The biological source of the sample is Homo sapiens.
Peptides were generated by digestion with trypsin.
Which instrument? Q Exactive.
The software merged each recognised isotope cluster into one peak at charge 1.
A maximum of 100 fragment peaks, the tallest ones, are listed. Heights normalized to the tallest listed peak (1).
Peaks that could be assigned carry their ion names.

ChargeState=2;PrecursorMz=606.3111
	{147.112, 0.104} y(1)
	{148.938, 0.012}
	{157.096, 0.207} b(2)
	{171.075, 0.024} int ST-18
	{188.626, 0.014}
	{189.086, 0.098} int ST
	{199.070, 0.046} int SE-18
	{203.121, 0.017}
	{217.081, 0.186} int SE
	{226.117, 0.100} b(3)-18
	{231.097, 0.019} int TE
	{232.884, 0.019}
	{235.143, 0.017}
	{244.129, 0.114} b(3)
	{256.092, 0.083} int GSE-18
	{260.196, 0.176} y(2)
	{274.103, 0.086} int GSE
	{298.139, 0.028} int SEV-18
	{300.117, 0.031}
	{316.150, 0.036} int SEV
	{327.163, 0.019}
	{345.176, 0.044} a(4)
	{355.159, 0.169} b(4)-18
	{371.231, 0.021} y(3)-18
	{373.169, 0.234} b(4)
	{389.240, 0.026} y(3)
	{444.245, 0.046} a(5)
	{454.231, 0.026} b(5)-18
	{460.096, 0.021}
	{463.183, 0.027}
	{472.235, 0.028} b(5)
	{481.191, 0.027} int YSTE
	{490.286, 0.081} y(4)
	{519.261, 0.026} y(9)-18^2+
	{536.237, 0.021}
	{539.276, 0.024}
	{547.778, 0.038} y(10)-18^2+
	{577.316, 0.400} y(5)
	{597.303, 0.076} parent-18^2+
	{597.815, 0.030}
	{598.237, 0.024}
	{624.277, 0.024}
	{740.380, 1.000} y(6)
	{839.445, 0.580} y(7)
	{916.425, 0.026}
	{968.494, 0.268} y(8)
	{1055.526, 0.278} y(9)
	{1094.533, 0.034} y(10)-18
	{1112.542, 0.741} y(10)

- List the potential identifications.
  VGSEVYSTEIK
Probability: 99%
Other candidates: nothing close

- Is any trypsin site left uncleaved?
  No.

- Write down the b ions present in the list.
  b2, b3, b4 and b5.

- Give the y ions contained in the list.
  y1, y2, y3, y4, y5, y6, y7, y8, y9 and y10.